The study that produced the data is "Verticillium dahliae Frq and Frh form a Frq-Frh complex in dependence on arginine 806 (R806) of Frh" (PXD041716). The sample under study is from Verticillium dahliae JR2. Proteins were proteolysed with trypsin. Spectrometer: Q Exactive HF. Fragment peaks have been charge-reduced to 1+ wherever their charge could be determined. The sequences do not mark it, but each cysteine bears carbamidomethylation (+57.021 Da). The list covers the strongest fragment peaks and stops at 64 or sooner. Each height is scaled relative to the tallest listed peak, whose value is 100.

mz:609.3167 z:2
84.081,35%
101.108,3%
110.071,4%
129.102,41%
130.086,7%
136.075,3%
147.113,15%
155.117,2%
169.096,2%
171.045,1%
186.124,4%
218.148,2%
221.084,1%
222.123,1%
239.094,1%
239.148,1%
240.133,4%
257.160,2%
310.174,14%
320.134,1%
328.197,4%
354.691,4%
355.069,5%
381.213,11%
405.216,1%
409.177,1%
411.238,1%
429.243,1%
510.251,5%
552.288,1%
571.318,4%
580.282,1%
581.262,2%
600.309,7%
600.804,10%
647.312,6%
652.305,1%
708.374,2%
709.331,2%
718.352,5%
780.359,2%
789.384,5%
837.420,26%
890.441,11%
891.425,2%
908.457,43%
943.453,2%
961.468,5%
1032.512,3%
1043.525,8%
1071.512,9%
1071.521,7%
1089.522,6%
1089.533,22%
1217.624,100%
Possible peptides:
* KGAATAAHEAYK, probability 0.99
Modifications: none; Elemental formula: C53H84N16O17; Theoretical neutral mass: 1216.6200 Da; From protein: 14-3-3 domain-containing protein (BJF96_g7438, A0A2J8BWQ1); Stretches of unproven order: none
Ions assigned: 147.113 [y1 +K], 310.174 [y2 +Y], 381.213 [y3 +A], 510.251 [y4 +E], 647.312 [y5 +H], 718.352 [y6 +A], 789.384 [y7 +A], 890.441 [y8 +T], 961.468 [y9 +A], 1032.512 [y10 +A], 1089.533 [y11 +G], 186.124 [b2 +KG], 257.160 [b3 +A], 328.197 [b4 +A], 429.243 [b5 +T], 571.318 [b7 +AA], 708.374 [b8 +H], 354.691 [b8++], 837.420 [b9 +E], 908.457 [b10 +A], 1071.521 [b11 +Y], 129.102 [y1-H2O], 130.086 [y1-NH3], 943.453 [y9-H2O], 169.096 [b2-NH3], 239.148 [b3-H2O], 240.133 [b3-NH3], 411.238 [b5-H2O], 891.425 [b10-NH3], 101.108 [a1], 1043.525 [a11], 600.309 [precursor-H2O++], 600.804 [precursor-NH3++], 1217.624 [precursor], 84.081 [imm. K-NH3], 110.071 [imm. H], 136.075 [imm. Y]